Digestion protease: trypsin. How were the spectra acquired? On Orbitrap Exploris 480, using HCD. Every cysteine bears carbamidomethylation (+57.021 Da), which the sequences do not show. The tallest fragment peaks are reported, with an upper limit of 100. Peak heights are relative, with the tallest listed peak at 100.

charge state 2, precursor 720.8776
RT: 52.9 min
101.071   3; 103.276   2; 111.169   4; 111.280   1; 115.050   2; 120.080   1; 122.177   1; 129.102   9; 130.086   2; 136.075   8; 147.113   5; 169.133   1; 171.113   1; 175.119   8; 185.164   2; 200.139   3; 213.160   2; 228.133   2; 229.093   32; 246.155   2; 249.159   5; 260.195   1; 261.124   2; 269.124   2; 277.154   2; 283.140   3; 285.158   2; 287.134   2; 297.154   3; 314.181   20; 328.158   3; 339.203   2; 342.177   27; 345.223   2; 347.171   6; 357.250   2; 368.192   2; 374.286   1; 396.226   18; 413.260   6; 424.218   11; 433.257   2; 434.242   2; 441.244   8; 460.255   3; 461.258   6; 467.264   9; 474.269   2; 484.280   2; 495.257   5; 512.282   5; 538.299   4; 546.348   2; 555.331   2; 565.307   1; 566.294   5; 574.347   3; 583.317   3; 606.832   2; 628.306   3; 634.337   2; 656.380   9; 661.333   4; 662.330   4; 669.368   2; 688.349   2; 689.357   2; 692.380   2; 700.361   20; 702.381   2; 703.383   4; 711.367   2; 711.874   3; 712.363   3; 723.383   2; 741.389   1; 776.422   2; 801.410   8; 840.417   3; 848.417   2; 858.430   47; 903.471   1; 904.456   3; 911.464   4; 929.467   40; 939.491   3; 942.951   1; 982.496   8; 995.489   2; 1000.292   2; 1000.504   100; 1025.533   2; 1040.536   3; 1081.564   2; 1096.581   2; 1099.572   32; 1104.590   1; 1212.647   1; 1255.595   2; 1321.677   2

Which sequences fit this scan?
GGNLVAAGTPEEVAR, very strong, 99%

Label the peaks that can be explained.
y1 175.119
y2 246.155
y3 345.223
y4 474.269
y6 700.361
y7 801.410
y8 858.430
y9 929.467
y10 1000.504
y11 1099.572
y12 1212.647
y12^2+ 606.832
b2 115.050
b3 229.093
b4 342.177
b5 441.244
b6 512.282
b7 583.317
b9 741.389
y8-H2O 840.417
y9-H2O 911.464
y10-H2O 982.496
y11-H2O 1081.564
b5-NH3 424.218
b6-NH3 495.257
b7-H2O 565.307
b7-NH3 566.294
b9-H2O 723.383
a4 314.181
p-H2O^2+ 711.874
p-NH3^2+ 712.363
internal VA 171.113
internal LV-CO 185.164
internal NL-CO 200.139
internal LV 213.160
internal NL 228.133
internal GNL 285.158

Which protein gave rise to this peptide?
UvrABC system protein A (DW712_14085, A0A414L8A5, Bacteroides intestinalis), residues 894 to 908 (other genes whose proteins hold it: 2).

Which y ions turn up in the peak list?
y1, y2, y3, y4, y6, y7, y8, y9, y10, y11 and y12.